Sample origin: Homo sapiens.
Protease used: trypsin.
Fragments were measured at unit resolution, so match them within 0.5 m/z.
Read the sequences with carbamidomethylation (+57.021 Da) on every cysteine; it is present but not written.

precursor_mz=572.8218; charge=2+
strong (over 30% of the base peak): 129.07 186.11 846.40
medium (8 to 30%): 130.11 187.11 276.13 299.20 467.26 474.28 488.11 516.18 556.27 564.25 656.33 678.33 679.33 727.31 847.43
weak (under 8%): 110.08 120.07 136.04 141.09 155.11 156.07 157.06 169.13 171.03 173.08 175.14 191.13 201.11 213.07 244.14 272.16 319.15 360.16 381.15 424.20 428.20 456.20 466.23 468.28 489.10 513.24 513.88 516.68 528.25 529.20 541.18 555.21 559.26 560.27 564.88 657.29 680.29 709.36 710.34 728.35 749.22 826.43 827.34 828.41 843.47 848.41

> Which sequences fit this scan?
IGKPAPDFKAT
Confidence in the match: 99%

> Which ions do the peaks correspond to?
b2: 171.03
y2-18: 173.08
y2: 191.13
b3: 299.20
y3: 319.15
y4: 466.23
b5: 467.26
b5 13C: 468.28
y10^2+: 516.18
y6: 678.33
b8: 826.43
y8-18: 828.41
y8: 846.40
y8 13C: 847.43

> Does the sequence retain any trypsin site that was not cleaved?
1 found, after K9.

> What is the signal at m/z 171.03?
At m/z 171.03: b2, corresponding to the first 2 residues (IG), charge 1+.